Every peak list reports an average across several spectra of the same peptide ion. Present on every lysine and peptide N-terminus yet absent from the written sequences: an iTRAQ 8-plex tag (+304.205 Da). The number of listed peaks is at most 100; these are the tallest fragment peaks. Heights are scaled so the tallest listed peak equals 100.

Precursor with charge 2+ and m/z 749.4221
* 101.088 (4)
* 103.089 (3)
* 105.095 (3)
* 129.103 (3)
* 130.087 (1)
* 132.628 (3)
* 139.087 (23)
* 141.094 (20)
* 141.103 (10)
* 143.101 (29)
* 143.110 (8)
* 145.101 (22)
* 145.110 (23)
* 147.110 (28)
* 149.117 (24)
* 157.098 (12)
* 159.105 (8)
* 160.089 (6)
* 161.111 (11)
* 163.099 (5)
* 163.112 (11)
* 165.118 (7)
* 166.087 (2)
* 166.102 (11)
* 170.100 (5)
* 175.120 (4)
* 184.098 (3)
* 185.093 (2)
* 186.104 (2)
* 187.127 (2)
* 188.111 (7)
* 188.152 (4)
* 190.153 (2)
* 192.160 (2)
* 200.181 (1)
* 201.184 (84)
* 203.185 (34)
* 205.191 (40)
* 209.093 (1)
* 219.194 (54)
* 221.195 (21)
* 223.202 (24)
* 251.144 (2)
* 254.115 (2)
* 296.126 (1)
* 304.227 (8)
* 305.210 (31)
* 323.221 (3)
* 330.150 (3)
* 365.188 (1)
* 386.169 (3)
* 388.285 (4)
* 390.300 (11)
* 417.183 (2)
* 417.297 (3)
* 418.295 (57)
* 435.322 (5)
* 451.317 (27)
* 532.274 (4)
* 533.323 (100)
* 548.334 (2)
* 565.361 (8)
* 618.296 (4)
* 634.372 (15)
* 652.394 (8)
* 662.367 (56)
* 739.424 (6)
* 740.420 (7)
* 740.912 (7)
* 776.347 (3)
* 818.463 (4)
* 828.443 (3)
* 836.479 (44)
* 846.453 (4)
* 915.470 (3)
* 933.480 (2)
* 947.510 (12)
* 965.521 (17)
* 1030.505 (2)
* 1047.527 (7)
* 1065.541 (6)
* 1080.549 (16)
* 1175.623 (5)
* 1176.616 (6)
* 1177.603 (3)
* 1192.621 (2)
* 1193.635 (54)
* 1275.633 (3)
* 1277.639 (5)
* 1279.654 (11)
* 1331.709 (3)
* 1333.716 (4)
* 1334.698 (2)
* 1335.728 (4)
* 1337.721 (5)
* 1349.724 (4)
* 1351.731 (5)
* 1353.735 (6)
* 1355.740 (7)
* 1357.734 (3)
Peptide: LDEPSSNK
Chance of being right: 0.99
Modifications: only the fixed ones
Formula: C50[13C]14H108N16[15N]2O22
Matched intensity: 37%
Bonds covered: 7 of 7
Protein match: 2-oxoglutarate dehydrogenase E1 component (sucA, P0AFG3)
Protein positions: 341-348
Explained peaks: {"533.323": "b2", "418.295": "b1", "662.367": "b3", "836.479": "y5", "305.210": "whole tag", "451.317": "y1", "965.521": "y6", "1080.549": "y7", "634.372": "a3", "947.510": "y6-H2O", "390.300": "a1", "652.394": "y3", "565.361": "y2", "740.420": "parent-H2O^2", "740.912": "parent-NH3^2", "1047.527": "b7", "739.424": "y4", "818.463": "y5-H2O", "846.453": "b5", "915.470": "b6-H2O", "828.443": "b5-H2O", "386.169": "internal PSSN", "933.480": "b6", "1030.505": "b7-NH3", "548.334": "y2-NH3"}

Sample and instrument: The sample material stems from Escherichia coli. Fragmentation mode: HCD.